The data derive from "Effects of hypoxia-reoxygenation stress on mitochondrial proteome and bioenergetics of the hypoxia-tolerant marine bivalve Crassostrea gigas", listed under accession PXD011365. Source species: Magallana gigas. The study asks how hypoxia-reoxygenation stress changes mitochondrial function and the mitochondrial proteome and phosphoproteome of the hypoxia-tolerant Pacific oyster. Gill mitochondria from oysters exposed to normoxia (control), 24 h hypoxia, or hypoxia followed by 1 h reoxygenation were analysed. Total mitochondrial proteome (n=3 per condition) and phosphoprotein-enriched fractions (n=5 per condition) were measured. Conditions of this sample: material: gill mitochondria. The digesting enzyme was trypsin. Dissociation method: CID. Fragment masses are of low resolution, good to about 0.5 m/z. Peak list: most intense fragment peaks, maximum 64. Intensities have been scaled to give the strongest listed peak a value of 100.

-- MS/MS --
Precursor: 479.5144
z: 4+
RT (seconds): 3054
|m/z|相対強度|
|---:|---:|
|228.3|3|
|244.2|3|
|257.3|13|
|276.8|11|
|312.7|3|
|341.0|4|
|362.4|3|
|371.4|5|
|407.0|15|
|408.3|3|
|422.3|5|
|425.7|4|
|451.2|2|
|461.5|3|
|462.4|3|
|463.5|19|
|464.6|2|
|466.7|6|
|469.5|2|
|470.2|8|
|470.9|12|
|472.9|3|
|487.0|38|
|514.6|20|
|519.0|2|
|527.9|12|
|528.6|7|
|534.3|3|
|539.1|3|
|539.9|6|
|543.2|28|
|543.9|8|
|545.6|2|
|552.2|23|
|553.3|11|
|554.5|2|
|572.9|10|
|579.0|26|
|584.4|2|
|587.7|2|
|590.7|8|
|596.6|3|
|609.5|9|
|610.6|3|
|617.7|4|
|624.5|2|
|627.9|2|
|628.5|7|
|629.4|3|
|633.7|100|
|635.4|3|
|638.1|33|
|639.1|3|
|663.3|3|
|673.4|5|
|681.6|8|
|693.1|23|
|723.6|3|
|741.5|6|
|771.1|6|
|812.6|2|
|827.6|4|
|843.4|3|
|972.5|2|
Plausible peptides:
* QAVRDAGYEIALDRLPK 99%
Molecular formula: C84H139N25O26
Monoisotopic mass: 1914.0323 Da
Precursor mass error: -2.0 ppm
Share of listed intensity explained: 48%
Order taken from the database: Q1-A2, V3-D5, L12-D13, R14-L15, P16-K17
Identified fragments: 244.2 is y2 | 257.3 is y4^2+ | 741.5 is y6 | 812.6 is y7 | 463.5 is y8^2+ | 527.9 is y9^2+ | 609.5 is y10^2+ | 638.1 is y11^2+ | 673.4 is y12^2+ | 572.9 is y15^3+ | 276.8 is b5-H2O^2+ | 487.0 is b9-H2O^2+ | 543.2 is b10-H2O^2+ | 579.0 is b11-H2O^2+ | 693.1 is b13-H2O^2+ | 407.0 is y7^2+ or y10^3+ | 552.2 is b10^2+ or b5-H2O